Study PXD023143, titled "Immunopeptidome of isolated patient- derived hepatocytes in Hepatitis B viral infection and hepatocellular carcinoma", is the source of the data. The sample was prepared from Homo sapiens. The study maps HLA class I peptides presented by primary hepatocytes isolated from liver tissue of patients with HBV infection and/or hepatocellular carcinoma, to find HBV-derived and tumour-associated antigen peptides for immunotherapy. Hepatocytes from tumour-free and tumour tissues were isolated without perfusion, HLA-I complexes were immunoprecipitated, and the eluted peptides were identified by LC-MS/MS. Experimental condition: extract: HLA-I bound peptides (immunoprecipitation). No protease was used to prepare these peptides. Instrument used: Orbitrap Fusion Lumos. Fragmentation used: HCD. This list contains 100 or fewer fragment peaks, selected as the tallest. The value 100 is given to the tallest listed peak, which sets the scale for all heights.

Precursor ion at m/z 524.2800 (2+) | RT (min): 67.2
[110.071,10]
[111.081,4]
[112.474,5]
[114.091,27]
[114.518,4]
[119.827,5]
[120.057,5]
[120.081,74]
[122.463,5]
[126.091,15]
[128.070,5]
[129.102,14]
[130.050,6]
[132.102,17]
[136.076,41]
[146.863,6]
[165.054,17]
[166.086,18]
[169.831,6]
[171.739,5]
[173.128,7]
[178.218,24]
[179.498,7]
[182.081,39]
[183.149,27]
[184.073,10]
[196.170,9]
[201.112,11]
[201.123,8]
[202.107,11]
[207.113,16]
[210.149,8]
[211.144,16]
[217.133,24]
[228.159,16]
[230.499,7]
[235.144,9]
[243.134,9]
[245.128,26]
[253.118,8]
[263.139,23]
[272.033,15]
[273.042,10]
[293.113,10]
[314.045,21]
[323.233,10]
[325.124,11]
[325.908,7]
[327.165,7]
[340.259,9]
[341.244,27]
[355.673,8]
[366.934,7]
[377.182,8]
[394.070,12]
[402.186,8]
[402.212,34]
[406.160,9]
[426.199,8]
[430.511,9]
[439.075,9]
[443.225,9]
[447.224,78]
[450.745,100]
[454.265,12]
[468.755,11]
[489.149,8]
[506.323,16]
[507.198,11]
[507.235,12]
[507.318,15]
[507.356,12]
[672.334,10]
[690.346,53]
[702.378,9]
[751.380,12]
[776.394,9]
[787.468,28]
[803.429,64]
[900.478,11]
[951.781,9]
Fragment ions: 166.086: y1+ +F; 253.118: y2+ +S; 447.224: y4+ +PP; 690.346: y6+ +DK; 803.429: y7+ +I; 900.478: y8+ +P; 450.745: y8++; 245.128: b2+ +FP; 672.334: y6-H2O+; 217.133: a2+; 454.265: int(PIDK); 120.081: immonium F
Top candidate: FPIDKPPSF
Certainty: high
Mods: none
Calculated mass: 1046.5437 Da
Matched intensity: 36%
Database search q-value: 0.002
Protein: Plexin-A3 (PLXNA3, P51805)
Residues: 771-779
Organism: Homo sapiens
Residues whose order the peaks leave open: D4-K5